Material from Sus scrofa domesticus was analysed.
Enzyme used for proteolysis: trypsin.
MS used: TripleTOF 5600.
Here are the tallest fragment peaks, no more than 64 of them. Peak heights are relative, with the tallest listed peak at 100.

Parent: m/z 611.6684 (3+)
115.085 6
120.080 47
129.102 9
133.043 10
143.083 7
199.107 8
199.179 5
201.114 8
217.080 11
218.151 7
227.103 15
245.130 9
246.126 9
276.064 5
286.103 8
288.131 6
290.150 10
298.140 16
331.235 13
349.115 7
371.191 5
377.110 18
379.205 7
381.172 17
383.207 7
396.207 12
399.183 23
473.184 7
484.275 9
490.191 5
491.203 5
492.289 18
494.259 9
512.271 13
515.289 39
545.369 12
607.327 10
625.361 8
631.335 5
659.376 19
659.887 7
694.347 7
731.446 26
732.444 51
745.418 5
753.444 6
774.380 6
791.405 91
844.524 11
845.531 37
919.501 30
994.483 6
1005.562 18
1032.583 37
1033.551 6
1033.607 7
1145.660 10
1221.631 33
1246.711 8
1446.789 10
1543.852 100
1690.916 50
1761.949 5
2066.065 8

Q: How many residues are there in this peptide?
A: It contains 17 residues.

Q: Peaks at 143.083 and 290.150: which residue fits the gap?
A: The match is phenylalanine (F): gap 147.067, residue mass 147.068.

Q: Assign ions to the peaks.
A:
- 379.205: y3 +FGR
- 492.289: y4 +I
- 607.327: y5 +D
- 694.347: y6 +S
- 791.405: y7 +P
- 396.207: y7^2
- 919.501: y8 +K
- 1032.583: y9 +I
- 1145.660: y10 +I
- 1246.711: y11 +T
- 659.376: y12^2 +A
- 1446.789: y13 +E
- 1543.852: y14 +P
- 515.289: y14^3
- 1690.916: y15 +F
- 1761.949: y16 +A
- 143.083: b2 +AA
- 290.150: b3 +F
- 774.380: y7-NH3
- 115.085: a2
- 199.107: internal PE-CO
- 227.103: internal PE
- 245.130: internal FP
- 298.140: internal PEA
- 512.271: internal PEATI
- 120.080: imm F

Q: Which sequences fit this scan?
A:
1. AAFPEATIIKPSDIFGR [0.99]